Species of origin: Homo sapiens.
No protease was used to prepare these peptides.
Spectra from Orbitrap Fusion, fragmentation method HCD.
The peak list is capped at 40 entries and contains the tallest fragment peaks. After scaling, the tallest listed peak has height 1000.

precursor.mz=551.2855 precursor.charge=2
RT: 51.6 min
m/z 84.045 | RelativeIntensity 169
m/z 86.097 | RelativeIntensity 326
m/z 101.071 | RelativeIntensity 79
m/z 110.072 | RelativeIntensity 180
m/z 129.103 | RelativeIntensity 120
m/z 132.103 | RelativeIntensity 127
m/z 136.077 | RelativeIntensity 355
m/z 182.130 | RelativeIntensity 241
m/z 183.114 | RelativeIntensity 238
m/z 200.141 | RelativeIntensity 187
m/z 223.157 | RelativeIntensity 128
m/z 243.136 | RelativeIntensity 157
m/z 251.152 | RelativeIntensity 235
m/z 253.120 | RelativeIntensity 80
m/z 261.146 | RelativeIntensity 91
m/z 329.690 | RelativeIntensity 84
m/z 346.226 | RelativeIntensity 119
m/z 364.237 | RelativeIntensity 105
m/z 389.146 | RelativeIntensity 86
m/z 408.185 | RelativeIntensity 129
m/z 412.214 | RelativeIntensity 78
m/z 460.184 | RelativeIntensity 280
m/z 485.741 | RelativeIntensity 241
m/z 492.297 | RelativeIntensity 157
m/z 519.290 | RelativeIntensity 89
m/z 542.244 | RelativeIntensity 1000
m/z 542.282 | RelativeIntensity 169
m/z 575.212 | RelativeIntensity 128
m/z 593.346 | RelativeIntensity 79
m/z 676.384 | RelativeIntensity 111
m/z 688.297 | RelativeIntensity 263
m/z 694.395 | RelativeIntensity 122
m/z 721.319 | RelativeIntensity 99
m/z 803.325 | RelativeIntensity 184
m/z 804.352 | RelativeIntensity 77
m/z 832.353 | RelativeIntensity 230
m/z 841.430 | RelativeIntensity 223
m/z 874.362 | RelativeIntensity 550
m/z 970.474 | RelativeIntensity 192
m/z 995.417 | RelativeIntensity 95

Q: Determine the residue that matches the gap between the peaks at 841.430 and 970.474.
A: Gap: 129.044 | Match: glutamate (E) | Residue mass: 129.043

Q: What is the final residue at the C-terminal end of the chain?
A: L/I = leucine or isoleucine.

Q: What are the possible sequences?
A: HLSAIATM[+15.9949]EL [very strong]

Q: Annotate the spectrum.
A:
| m/z | ion |
|---|---|
| 132.103 | y1 +L |
| 261.146 | y2 +E |
| 408.185 | y3 +M[+15.9949] |
| 251.152 | b2 +HL |
| 593.346 | b6 |
| 694.395 | b7 +T |
| 841.430 | b8 +M[+15.9949] |
| 970.474 | b9 +E |
| 485.741 | b9++ |
| 243.136 | y2-H2O |
| 676.384 | b7-H2O |
| 412.214 | b8-H2O++ |
| 223.157 | a2 |
| 519.290 | precursor-CH4SO++ |
| 542.282 | precursor-H2O++ |
| 84.045 | Imm-E-H2O |
| 86.097 | Imm-L/I |
| 110.072 | Imm-H |

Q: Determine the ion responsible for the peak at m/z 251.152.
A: m/z 251.152 = b2; the first 2 residues (HL), charge 1+.

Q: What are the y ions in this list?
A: y1, y2 and y3.

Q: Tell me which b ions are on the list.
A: b2, b6, b7, b8 and b9.